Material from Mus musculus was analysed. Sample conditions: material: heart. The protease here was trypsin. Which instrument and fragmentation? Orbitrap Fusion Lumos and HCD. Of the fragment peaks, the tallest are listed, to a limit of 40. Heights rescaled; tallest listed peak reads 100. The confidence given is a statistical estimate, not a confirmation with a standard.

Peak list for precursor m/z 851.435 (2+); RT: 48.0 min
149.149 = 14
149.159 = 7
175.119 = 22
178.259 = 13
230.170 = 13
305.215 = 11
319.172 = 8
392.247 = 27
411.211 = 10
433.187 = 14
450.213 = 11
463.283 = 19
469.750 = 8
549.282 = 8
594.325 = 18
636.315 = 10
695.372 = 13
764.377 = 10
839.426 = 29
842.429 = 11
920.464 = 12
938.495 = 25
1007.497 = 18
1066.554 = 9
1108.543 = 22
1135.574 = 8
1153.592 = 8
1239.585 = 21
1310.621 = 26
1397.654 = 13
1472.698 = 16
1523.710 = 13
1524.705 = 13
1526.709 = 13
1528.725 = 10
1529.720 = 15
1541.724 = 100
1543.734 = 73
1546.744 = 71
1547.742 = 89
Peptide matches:
1. (tmtpro)-SAMTSGVQSVMGSR	0.99
Elemental formula: C62[13C]7H121N19[15N]2O24S2
Backbone bonds with an ion: 12 of 13
Measured neutral mass: 1700.855 Da
Residues whose order the peaks leave open: G12-S13
Fragment assignments:
y1: 175.119
intact tag: 305.215
y3: 319.172
b1: 392.247
y4-NH3: 433.187
y4: 450.213
b2: 463.283
y5: 549.282
b3: 594.325
y6: 636.315
b4: 695.372
y7: 764.377
b6: 839.426
parent-H2O++: 842.429
y9: 920.464
b7: 938.495
y10: 1007.497
b8: 1066.554
y11: 1108.543
b9-H2O: 1135.574
b9: 1153.592
y12: 1239.585
y13: 1310.621